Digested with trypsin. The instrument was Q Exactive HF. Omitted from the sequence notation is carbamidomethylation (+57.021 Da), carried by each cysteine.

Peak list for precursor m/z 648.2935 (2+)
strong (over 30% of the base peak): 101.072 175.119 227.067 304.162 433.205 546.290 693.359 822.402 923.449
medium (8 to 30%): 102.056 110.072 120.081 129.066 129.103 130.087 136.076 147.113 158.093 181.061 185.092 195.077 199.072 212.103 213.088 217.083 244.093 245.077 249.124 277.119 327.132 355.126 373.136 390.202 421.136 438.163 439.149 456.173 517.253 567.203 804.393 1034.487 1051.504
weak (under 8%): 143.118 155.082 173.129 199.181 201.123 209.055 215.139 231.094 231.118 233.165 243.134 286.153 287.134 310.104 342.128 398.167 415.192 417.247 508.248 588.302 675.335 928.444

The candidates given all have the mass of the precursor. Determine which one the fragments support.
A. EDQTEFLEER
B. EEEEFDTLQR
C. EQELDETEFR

A - EDQTEFLEER. Number of matched b and y ions: 10 for A, 2 for B and 1 for C.

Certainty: 0.99
Assigned peaks: y1 175.119; y2 304.162; y3 433.205; y4 546.290; y5 693.359; y6 822.402; y7 923.449; y8 1051.504; b2 245.077; b3 373.136; y1-NH3 158.093; y2-H2O 286.153; y2-NH3 287.134; y3-H2O 415.192; y6-H2O 804.393; y8-NH3 1034.487; y8-H2O++ 517.253; b2-H2O 227.067; b3-H2O 355.126; b4-H2O 456.173; a1 102.056; a2 217.083; internal LE-CO 215.139; internal LE 243.134; internal DQ 244.093; internal EF-CO 249.124; internal EF 277.119; internal EFL 390.202; immonium Q 101.072; immonium F 120.081